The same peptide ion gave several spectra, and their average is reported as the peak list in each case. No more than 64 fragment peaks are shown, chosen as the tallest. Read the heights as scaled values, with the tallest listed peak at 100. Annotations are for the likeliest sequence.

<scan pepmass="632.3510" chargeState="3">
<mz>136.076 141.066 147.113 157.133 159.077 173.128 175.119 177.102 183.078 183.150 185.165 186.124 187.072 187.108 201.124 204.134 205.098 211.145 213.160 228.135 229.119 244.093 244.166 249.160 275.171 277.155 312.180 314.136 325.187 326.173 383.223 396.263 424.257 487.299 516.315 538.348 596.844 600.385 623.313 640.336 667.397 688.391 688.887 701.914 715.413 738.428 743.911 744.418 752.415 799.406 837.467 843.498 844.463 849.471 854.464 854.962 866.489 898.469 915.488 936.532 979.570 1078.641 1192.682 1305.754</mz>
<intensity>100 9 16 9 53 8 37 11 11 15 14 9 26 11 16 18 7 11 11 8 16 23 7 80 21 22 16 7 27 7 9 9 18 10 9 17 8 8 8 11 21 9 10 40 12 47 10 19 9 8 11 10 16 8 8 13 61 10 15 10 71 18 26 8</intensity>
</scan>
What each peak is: 175.119 (y1); 312.180 (y2); 538.348 (y4); 667.397 (y5); 738.428 (y6); 866.489 (y7); 979.570 (y8); 1078.641 (y9); 1192.682 (y10); 596.844 (y10 2+); 701.914 (y12 2+); 277.155 (b2); 799.406 (b7-H2O); 898.469 (b8-H2O); 249.160 (a2); 183.150 (int PL-CO); 185.165 (int VL-CO); 211.145 (int PL); 213.160 (int VL); 228.135 (int LN); 314.136 (int TDP); 325.187 (int PLN); 326.173 (int DPL); 424.257 (int PLNV); 136.076 (imm(Y))
Best hit: IYTDPLNVLQAELLHR
Confidence: 99%
Also possible: none
Chemical formula: C86H139N23O25
Bond coverage: 11 of 15
Protein match: Phosphoenolpyruvate carboxylase (ppc, P00864)
Residues: 834-849
Stretches of unproven order: I1-Y2, T3-D4, P5-L6

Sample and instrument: The biological material was derived from Escherichia coli. Fragmentation = HCD.